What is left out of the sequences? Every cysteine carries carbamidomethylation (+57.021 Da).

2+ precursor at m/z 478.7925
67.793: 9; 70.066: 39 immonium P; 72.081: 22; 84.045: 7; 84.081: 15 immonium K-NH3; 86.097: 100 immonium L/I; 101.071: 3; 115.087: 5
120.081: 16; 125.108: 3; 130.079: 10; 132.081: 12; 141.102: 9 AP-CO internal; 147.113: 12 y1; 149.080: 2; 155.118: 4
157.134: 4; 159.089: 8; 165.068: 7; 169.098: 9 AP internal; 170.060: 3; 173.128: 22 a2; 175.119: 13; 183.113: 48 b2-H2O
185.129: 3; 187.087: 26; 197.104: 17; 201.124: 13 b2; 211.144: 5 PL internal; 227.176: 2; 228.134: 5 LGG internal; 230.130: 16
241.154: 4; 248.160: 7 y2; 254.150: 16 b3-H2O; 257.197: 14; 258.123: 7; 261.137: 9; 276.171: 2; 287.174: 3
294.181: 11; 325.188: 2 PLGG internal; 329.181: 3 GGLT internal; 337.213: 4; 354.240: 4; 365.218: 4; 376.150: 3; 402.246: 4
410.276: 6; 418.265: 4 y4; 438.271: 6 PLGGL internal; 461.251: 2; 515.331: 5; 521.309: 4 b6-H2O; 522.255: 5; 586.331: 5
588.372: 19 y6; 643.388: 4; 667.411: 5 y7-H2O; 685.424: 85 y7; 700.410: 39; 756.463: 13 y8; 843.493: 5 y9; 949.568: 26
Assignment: LSAPLGGLTK
Probability correct: 99%
PTMs: none; Formula: C43H77N11O13; Calculated monoisotopic mass: 955.5702 Da; Precursor mass error: +0.2 ppm; Intensity explained: 56%; Bond coverage: 7 of 9; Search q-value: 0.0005; Neutral mass: 955.570 Da; Residues the ladder does not order: L5-G6, G7-L8

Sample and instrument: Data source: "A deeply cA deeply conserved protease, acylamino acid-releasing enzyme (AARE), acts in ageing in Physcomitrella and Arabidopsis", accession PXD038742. The study examines the role of acylamino acid-releasing enzymes (AARE), proteases acting on oxidized proteins, in plant ageing in the moss Physcomitrella and in Arabidopsis. Proteomics here covers immunoprecipitations of Citrine-tagged PpAARE isoforms from Physcomitrella protonema to identify the tagged protein and its interaction partners, including other AARE isoforms. Experimental condition: organism: Physcomitrella patens. Digestion of the proteins employed trypsin. The data come from Q Exactive.